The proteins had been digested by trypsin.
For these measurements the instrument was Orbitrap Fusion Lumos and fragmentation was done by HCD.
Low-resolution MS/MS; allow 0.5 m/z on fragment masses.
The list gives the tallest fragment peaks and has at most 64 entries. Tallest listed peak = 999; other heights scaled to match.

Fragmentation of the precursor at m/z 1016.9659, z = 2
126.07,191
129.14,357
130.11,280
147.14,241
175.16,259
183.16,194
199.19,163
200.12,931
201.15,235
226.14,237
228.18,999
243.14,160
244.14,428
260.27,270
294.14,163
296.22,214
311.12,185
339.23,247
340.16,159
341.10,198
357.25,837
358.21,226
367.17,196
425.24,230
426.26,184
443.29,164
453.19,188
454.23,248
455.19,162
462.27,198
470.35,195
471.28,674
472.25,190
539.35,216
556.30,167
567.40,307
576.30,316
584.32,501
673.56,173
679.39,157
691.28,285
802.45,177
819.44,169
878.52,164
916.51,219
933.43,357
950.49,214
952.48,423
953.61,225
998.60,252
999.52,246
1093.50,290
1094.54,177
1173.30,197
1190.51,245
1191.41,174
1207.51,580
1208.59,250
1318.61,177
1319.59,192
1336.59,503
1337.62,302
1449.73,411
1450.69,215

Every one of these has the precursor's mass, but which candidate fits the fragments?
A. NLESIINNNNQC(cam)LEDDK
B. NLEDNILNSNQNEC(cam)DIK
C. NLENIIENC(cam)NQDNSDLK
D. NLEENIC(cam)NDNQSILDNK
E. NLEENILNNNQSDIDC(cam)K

C fits best. Matched b and y fragment ions: 3 for A, 5 for B, 15 for C, 3 for D and 5 for E.

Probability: 0.99
Labelled peaks:
129.14	y1-H2O
147.14	y1
200.12	a2
228.18	b2
243.14	y2-NH3
260.27	y2
339.23	b3-H2O
357.25	b3
443.29	a4
453.19	b4-H2O
454.23	b4-NH3
462.27	y4
471.28	b4
472.25	b4+i
556.30	a5
567.40	b5-NH3
576.30	y5
584.32	b5
679.39	b6-H2O
691.28	y6
802.45	y7-NH3
819.44	y7
933.43	y8
1093.50	y9
1094.54	y9+i
1190.51	y10-NH3
1191.41	y10-NH3+i
1207.51	y10
1208.59	y10+i
1318.61	y11-H2O
1319.59	y11-NH3
1336.59	y11
1337.62	y11+i
1449.73	y12
1450.69	y12+i